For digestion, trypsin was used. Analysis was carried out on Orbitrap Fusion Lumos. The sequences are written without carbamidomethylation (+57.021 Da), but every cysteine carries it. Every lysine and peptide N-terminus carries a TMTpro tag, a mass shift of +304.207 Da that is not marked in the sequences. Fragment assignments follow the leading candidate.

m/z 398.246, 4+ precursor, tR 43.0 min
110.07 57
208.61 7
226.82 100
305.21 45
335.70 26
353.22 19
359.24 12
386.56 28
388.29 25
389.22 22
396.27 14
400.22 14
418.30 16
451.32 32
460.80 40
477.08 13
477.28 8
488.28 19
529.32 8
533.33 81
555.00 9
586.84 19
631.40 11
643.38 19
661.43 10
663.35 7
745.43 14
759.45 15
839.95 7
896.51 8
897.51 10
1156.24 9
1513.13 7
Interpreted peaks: 451.32 y(1), 226.82 y(3)^3, 396.27 y(4)^2, 460.80 y(5)^2, 529.32 y(6)^2, 353.22 y(6)^3, 586.84 y(7)^2, 418.30 b(1), 533.33 b(2), 335.70 b(3)^2, 400.22 b(4)^2, 661.43 y(3)-NH3, 110.07 imm(H), 305.21 cleaved tag
Suggested sequence: LDHEIARK 0.99
Modifications: only the fixed ones | Elemental formula: C58[13C]14H122N16[15N]4O19 | Precursor neutral mass: 1588.955 Da